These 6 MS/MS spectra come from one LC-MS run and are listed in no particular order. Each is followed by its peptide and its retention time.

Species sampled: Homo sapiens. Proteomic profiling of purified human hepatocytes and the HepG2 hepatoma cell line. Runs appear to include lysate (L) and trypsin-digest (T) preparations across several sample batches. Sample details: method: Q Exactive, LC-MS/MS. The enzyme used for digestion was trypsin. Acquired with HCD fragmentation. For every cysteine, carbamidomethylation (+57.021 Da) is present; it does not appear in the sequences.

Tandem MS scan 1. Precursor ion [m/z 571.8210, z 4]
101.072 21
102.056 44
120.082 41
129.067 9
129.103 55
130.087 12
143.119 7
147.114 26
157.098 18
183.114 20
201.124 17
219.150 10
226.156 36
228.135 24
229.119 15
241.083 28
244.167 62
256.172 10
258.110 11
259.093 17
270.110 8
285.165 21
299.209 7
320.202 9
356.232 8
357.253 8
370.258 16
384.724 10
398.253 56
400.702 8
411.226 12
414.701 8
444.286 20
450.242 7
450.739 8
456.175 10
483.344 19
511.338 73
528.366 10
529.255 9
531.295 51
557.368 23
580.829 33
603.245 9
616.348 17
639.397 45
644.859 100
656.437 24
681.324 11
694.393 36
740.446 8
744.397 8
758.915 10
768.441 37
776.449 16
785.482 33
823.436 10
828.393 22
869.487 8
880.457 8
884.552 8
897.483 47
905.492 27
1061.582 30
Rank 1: RQLLQEEVGAVGVETMRQLK, 99%
Explained peaks: 101.072 is Imm-Q, 102.056 is Imm-E, 129.067 is int. GA, 129.103 is y1-H2O, 130.087 is y1-NH3, 147.114 is y1, 157.098 is int. VG, 201.124 is int. EV-CO, 228.135 is int. VGA, 229.119 is int. EV, 241.083 is int. EE-H2O, 256.172 is b4++, 258.110 is int. QE, 259.093 is int. EE, 285.165 is b2, 320.202 is b5++, 370.258 is a3, 384.724 is b6++, 398.253 is b3, 483.344 is a4, 511.338 is b4, 531.295 is y9++, 580.829 is y10++, 616.348 is y11++, 639.397 is b5, 644.859 is y12++, 694.393 is y13++, 740.446 is a6, 758.915 is y14++, 768.441 is b6, 776.449 is y6, 823.436 is y15++, 869.487 is a7, 880.457 is b7-NH3, 897.483 is b7, 905.492 is y7, 1061.582 is y9
Recorded at 133.0 min

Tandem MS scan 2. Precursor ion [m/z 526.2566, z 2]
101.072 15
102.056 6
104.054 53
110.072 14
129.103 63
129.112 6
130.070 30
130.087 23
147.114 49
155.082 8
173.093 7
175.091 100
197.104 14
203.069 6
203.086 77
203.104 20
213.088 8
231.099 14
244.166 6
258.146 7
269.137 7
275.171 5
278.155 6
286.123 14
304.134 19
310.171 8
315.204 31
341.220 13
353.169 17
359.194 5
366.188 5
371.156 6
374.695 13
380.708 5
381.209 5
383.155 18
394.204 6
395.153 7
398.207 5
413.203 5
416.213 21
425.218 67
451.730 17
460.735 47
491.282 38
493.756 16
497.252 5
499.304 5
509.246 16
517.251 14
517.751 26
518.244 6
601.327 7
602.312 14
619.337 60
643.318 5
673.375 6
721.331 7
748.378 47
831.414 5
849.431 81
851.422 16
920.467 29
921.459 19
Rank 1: MATEQGRMK, 99%
Explained peaks: 101.072 is Imm-Q, 102.056 is Imm-E, 104.054 is Imm-M, 129.103 is y1-H2O, 130.087 is y1-NH3, 147.114 is y1, 155.082 is int. AT-H2O, 173.093 is int. AT, 175.091 is a2, 203.086 is b2, 203.104 is int. TE-CO, 213.088 is int. TE-H2O, 231.099 is int. TE, 278.155 is y2, 286.123 is b3-H2O, 304.134 is b3, 310.171 is y5++, 374.695 is y6++, 416.213 is y7-H2O++, 425.218 is y7++, 451.730 is y8-H2O++, 460.735 is y8++, 491.282 is y4, 517.251 is parent-H2O++, 602.312 is y5-NH3, 619.337 is y5, 748.378 is y6, 831.414 is y7-H2O, 849.431 is y7, 920.467 is y8
Recorded at 10.9 min

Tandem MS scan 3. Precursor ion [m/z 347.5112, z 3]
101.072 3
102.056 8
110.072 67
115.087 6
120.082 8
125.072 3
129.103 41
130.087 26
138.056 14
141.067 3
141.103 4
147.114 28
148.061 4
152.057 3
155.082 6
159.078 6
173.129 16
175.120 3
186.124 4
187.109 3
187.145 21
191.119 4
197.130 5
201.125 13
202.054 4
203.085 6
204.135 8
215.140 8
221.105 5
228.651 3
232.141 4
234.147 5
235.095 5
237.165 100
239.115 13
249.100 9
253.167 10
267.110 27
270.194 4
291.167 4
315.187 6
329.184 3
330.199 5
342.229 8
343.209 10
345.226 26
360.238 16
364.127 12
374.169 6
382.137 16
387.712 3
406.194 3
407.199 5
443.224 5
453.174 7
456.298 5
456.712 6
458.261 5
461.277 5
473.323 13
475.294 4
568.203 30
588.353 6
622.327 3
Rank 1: HEDADIRGK, 99%
Explained peaks: 102.056 is Imm-E, 110.072 is Imm-H, 129.103 is y1-H2O, 130.087 is y1-NH3, 147.114 is y1, 186.124 is y2-H2O, 187.109 is y2-NH3, 204.135 is y2, 228.651 is y4-NH3++, 237.165 is y4++, 239.115 is a2, 249.100 is b2-H2O, 267.110 is b2, 270.194 is int. IR, 330.199 is y6++, 342.229 is y3-H2O, 343.209 is y3-NH3, 360.238 is y3, 364.127 is b3-H2O, 382.137 is b3, 387.712 is y7++, 443.224 is y8-H2O++, 453.174 is b4, 456.298 is y4-NH3, 473.323 is y4, 568.203 is b5, 588.353 is y5
Recorded at 7.9 min

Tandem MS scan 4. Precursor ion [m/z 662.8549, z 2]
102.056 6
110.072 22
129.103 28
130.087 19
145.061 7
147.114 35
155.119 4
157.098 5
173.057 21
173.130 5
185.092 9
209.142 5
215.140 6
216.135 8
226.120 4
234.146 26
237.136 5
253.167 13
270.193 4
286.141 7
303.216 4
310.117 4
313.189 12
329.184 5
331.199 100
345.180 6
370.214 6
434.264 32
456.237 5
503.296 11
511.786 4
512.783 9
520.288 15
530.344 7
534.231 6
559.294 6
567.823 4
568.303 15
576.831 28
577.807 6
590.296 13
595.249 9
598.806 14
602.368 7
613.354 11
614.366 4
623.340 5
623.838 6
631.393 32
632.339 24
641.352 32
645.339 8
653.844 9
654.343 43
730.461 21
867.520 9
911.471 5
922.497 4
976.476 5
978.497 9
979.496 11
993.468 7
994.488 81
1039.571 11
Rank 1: (+43.01)-ELGDHVTNLRK, 99%
Explained peaks: 102.056 is Imm-E, 110.072 is Imm-H, 129.103 is y1-H2O, 130.087 is y1-NH3, 145.061 is a1, 147.114 is y1, 173.057 is b1, 286.141 is b2, 303.216 is y2, 310.117 is int. GDH, 329.184 is int. TNL, 434.264 is y7++, 520.288 is y9++, 530.344 is y4, 567.823 is y10-H2O++, 576.831 is y10++, 595.249 is b5, 614.366 is y5-NH3, 631.393 is y5, 653.844 is parent-H2O++, 654.343 is parent-NH3++, 730.461 is y6, 867.520 is y7, 1039.571 is y9
Recorded at 45.5 min

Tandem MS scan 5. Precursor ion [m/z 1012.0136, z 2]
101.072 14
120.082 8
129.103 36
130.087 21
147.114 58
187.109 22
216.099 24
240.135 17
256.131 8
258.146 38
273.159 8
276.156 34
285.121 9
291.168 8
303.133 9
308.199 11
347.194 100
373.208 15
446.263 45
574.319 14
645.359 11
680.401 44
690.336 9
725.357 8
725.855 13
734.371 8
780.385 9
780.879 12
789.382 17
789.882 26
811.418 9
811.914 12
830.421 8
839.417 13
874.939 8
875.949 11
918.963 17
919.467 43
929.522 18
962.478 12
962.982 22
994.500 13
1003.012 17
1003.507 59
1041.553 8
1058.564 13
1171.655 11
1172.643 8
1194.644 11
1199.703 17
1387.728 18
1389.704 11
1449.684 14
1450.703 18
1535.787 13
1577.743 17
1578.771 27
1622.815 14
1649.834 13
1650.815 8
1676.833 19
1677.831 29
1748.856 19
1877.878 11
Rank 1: VSSQSFSEIERQAQVAEK, 99%
Explained peaks: 101.072 is Imm-Q, 120.082 is Imm-F, 129.103 is y1-H2O, 130.087 is y1-NH3, 147.114 is y1, 187.109 is b2, 216.099 is int. SQ, 256.131 is b3-H2O, 258.146 is y2-H2O, 276.156 is y2, 285.121 is int. SSQ-H2O, 303.133 is int. SSQ, 347.194 is y3, 446.263 is y4, 574.319 is y5, 645.359 is y6, 725.357 is b13++, 725.855 is b13++ isotope, 780.385 is b14-H2O++, 780.879 is b14-NH3++, 789.382 is b14++, 789.882 is b14++ isotope, 811.418 is y14++, 811.914 is y14++ isotope, 918.963 is y16++, 929.522 is y8, 962.478 is y17++, 962.982 is y17++ isotope, 1003.012 is parent-H2O++, 1003.507 is parent-NH3++, 1058.564 is y9, 1171.655 is y10, 1387.728 is y12, 1676.833 is b15, 1677.831 is b15 isotope
Recorded at 90.9 min

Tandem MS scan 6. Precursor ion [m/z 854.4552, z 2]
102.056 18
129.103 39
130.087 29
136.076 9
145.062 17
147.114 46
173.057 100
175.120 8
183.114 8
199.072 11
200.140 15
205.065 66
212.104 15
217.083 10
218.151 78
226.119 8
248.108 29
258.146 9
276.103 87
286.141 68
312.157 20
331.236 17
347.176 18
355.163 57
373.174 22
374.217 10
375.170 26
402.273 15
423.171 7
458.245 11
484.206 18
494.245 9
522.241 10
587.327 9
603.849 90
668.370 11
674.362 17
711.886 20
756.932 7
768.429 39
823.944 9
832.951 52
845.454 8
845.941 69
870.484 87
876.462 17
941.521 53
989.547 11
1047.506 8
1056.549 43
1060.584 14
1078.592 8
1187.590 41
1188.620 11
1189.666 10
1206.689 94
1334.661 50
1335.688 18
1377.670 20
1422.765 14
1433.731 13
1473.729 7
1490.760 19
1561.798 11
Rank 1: (+43.01)-ELSEPSSTRIYAIAK, 99%
Explained peaks: 102.056 is Imm-E, 129.103 is y1-H2O, 130.087 is y1-NH3, 136.076 is Imm-Y, 145.062 is a1, 147.114 is y1, 173.057 is b1, 199.072 is int. SE-H2O, 200.140 is y2-H2O, 217.083 is int. SE, 218.151 is y2, 258.146 is a2, 286.141 is b2, 331.236 is y3, 355.163 is b3-H2O, 373.174 is b3, 402.273 is y4, 484.206 is b4-H2O, 603.849 is y11++, 668.370 is y12++, 711.886 is y13++, 768.429 is y14++, 845.454 is parent-H2O++, 845.941 is parent-NH3++, 1189.666 is y11-NH3, 1206.689 is y11, 1377.670 is b12, 1422.765 is y13, 1473.729 is b13-NH3, 1490.760 is b13, 1561.798 is b14
Probably co-isolated: M(+15.99)GAVFMDAPVSGGVGAAR, charge 2, m/z 854.92; its peaks: 175.120 is y1, 205.065 is b2, 276.103 is b3, 374.217 is y4, 375.170 is b4, 522.241 is b5, 587.327 is y7, 674.362 is y8, 870.484 is y10, 941.521 is y11, 1056.549 is y12, 1187.590 is y13, 1334.661 is y14, 1433.731 is y15
Recorded at 108.4 min